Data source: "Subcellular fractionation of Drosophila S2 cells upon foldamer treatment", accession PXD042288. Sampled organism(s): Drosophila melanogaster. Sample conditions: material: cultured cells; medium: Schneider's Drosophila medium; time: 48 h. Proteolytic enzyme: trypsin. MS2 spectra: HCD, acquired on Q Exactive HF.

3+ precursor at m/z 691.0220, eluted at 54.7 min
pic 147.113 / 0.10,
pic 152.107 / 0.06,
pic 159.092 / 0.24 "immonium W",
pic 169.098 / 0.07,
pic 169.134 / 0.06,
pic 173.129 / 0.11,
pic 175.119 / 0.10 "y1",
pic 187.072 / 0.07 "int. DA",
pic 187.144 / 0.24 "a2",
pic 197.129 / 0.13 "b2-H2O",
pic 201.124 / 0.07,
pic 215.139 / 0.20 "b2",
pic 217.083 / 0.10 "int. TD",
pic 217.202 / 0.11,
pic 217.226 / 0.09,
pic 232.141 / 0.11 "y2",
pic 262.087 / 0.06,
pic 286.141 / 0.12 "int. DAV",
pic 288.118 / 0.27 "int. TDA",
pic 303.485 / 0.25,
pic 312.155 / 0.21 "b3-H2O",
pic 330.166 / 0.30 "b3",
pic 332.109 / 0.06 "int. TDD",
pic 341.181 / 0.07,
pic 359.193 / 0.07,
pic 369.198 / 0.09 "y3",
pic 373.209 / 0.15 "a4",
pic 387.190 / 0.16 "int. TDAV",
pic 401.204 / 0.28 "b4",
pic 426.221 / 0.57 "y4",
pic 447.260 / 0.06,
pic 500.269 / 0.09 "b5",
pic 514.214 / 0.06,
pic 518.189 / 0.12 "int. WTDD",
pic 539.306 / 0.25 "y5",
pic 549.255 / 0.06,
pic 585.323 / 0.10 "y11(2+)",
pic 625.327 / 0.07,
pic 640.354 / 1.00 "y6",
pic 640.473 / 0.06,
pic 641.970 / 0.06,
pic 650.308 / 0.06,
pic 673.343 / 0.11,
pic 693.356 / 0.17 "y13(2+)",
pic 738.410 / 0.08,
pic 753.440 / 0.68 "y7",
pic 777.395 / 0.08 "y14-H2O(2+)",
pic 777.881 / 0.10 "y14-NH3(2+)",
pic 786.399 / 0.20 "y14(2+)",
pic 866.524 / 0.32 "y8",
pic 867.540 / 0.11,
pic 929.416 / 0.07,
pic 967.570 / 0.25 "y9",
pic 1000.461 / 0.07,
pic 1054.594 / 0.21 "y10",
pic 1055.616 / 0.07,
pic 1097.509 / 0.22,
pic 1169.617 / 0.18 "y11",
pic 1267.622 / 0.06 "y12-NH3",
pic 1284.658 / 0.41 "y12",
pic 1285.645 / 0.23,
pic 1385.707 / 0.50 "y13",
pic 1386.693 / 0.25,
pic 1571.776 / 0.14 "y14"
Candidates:
- LTDAVWTDDSTLITIGHGR, probability 99%
Modifications: none; Calculated mass: 2070.0382 Da; Precursor error: +2.9 ppm; Share of listed intensity explained: 75%; Bond coverage: 17 of 18; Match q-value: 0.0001; Order not fixed by the main ion series: L1-T2